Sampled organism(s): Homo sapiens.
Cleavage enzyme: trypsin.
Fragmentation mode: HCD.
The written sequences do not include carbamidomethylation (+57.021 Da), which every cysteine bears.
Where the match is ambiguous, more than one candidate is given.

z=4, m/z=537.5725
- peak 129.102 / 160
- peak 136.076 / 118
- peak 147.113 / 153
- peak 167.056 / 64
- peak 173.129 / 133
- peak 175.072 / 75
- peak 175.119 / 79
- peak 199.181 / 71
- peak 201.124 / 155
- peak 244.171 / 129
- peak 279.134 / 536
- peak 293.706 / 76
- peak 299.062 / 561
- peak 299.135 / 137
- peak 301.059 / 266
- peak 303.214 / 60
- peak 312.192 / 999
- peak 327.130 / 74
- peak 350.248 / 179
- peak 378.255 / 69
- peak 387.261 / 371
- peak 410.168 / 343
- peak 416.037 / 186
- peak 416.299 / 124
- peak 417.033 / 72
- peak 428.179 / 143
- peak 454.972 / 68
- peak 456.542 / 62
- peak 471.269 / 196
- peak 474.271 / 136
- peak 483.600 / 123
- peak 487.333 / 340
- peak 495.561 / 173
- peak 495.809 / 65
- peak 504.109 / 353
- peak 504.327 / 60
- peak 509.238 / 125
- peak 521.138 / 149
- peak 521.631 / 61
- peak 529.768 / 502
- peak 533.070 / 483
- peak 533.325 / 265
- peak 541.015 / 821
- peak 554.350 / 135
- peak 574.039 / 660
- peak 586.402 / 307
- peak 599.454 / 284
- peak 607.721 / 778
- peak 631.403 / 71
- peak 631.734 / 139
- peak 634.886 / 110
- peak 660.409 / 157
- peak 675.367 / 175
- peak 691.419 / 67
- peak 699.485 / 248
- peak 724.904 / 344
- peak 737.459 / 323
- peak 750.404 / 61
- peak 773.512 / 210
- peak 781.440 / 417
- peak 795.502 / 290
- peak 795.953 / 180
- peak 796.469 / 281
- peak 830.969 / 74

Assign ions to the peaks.
175.12: y1 | 303.21: y2 | 416.30: y3 | 487.33: y4 | 244.17: y4²⁺ | 586.40: y5 | 293.71: y5²⁺ | 699.49: y6 | 350.25: y6²⁺ | 554.35: y10²⁺ | 541.02: y15³⁺ | 574.04: y16³⁺ | 607.72: y17³⁺ | 631.40: y18³⁺ | 660.41: y19³⁺ | 495.56: y19⁴⁺ | 327.13: b4 | 428.18: b5 | 675.37: b14²⁺ | 724.90: b15²⁺ | 483.60: b15³⁺ | 781.44: b16²⁺ | 830.97: b17²⁺ | 410.17: b5-H2O | 509.24: b6-H2O | 299.14: a4 | 533.07: p-H2O⁴⁺ | 173.13: int TV-CO | 201.12: int TV | 495.81: y19⁴⁺ 13C | 533.33: p-H2O⁴⁺ 13C | 631.73: y18³⁺ 13C

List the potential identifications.
- [Gln->pyro-Glu]-QGSATVGLKSKTHAVLVALKR [secure, 99%]